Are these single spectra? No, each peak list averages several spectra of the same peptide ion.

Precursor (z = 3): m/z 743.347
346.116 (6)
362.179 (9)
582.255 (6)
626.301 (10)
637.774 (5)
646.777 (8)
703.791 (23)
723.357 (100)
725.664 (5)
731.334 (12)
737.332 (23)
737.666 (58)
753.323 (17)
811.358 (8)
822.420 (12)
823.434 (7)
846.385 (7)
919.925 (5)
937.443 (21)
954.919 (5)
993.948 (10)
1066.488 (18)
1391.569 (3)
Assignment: QNFFAHQTSTEDVPSAFSSK 90%
Formula: C98H142N26O34 | Calculated mass: 2227.0182 Da | Cleavages seen: 7 of 19 | Order not fixed by the main ion series: Q1-F3, A5-T10, S15-K20
Peak identities: 346.116 [internal-TED] | 362.179 [y7 2+] | 626.301 [y6] | 637.774 [b11-NH3 2+] | 703.791 [b12 2+] | 723.357 [y7] | 737.332 [parent-H2O 3+] | 737.666 [parent-NH3 3+] | 753.323 [b13 2+] | 822.420 [y8] | 823.434 [y8 isotope] | 846.385 [y16 2+] | 919.925 [y17 2+] | 937.443 [y9] | 1066.488 [y10]

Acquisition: The specimen is from Zea mays. Fragment ions were generated by CID.